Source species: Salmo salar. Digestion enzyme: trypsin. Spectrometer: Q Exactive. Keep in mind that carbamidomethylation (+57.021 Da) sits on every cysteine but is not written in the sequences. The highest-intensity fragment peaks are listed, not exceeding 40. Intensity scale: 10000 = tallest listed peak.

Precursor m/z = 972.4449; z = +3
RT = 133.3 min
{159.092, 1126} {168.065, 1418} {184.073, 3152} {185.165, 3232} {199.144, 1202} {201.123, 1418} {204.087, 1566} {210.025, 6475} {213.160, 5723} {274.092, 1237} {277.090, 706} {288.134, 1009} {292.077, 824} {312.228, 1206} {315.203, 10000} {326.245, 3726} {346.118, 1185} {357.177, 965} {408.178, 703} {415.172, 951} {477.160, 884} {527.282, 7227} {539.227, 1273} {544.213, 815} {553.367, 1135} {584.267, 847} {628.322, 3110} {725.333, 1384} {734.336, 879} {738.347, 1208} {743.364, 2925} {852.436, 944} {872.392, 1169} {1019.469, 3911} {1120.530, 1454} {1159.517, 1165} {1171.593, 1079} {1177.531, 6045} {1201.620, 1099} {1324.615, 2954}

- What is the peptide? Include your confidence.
  VIILNNREM(ox)CANM(ox)FGTFEDTPDPAK
Certainty: 0.90

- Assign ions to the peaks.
  185.165: a2
201.123: y2-NH3
213.160: b2
315.203: y3
326.245: b3
346.118: internal CAN
527.282: y5
553.367: b5
628.322: y6
725.333: y7-H2O
743.364: y7
872.392: y8
1019.469: y9
1120.530: y10
1159.517: y11-H2O
1177.531: y11
1324.615: y12

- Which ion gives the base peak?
  The signal at m/z 315.203 corresponds to y3, namely the last 3 residues (PAK), charge 1+.

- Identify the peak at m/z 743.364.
  Peak at m/z 743.364, assigned y7: the last 7 residues (DTPDPAK), charge 1+.

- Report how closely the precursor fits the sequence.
  Referenced to the computed m/z of 972.4506, the error is -5.9 ppm.

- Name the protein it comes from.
  Plasma retinol-binding protein II (RETB1, B5X7C5), residues 76 to 100.